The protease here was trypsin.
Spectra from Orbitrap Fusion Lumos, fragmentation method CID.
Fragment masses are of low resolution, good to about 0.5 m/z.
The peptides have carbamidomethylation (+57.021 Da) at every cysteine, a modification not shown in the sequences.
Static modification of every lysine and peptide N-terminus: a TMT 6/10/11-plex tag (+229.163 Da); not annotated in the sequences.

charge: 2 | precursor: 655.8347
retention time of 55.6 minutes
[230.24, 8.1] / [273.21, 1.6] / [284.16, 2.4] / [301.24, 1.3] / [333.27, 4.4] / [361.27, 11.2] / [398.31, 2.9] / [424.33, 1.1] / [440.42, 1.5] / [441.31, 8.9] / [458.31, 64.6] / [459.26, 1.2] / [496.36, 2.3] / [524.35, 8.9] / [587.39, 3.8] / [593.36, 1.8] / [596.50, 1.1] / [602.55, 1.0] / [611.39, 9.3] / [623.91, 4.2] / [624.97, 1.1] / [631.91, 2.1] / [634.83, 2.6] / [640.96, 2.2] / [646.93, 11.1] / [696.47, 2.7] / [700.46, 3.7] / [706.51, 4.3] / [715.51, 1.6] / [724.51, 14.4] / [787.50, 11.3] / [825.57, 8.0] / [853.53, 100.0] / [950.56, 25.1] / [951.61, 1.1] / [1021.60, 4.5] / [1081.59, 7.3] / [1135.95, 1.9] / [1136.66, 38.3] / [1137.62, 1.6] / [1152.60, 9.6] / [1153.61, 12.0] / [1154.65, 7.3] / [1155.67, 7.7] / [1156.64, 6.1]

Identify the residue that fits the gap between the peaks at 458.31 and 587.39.
It works out to 129.08, which fits glutamate (E) (residue mass 129.04).

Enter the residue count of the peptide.
Peptide length = 9 residues.

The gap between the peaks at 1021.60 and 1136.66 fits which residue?
Taking the difference yields 115.06, in agreement with aspartate (D), residue mass 115.03.

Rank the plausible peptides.
MYSIEPADR
Match probability: 0.99

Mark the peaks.
333.27 a1
361.27 y3 or b1
441.31 y4-NH3
458.31 y4
459.26 y4 isotope
496.36 a2
524.35 b2
587.39 y5
593.36 b3-H2O
611.39 b3
646.93 prec-H2O 2+
696.47 a4
700.46 y6
706.51 b4-H2O
724.51 b4
787.50 y7
825.57 a5
853.53 b5
950.56 y8 or b6
1021.60 b7
1136.66 b8
1137.62 b8 isotope

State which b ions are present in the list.
b2, b3, b4, b5, b7 and b8.

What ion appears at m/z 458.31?
The signal at m/z 458.31 corresponds to y4, namely the last 4 residues (PADR), charge 1+.

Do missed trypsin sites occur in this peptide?
Count: 0.

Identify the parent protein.
Ubiquitin-like modifier-activating enzyme 6 (UBA6, A0AVT1), residues 872 to 880.